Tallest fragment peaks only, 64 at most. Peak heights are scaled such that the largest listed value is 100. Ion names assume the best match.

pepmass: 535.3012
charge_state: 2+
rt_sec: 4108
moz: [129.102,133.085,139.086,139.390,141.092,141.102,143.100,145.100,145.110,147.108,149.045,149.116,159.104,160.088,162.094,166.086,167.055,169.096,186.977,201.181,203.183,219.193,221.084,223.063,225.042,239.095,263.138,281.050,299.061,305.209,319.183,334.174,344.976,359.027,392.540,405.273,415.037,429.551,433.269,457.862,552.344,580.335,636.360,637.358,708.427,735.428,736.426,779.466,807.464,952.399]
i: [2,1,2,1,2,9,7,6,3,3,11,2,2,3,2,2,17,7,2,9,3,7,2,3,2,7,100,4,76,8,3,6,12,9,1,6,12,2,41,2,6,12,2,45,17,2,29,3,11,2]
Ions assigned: 166.086 = y1, 263.138 = y2, 334.174 = y3, 433.269 = b1, 580.335 = b2, 637.358 = b3, 736.426 = b4, 807.464 = b5, 405.273 = a1, 552.344 = a2, 708.427 = a4, 779.466 = a5, 141.102 = int AP-CO, 169.096 = int AP, 305.209 = intact tag
Shortlist: {"(+304.21)-QFGVAPF": "firm"}
Modifications: an iTRAQ 8-plex tag on the N-terminus
Theoretical neutral mass: 1068.5911 Da
Intensity explained: 57%
From protein: Collagen alpha-3(VI) chain (COL6A3, P12111)
Residues: 1361-1367
Specificity: one end was not made by the enzyme

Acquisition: Sample species: Homo sapiens. Sample details: material: uterosacral ligament connective tissue. The proteins were cleaved with trypsin. Instrument of acquisition: Q Exactive.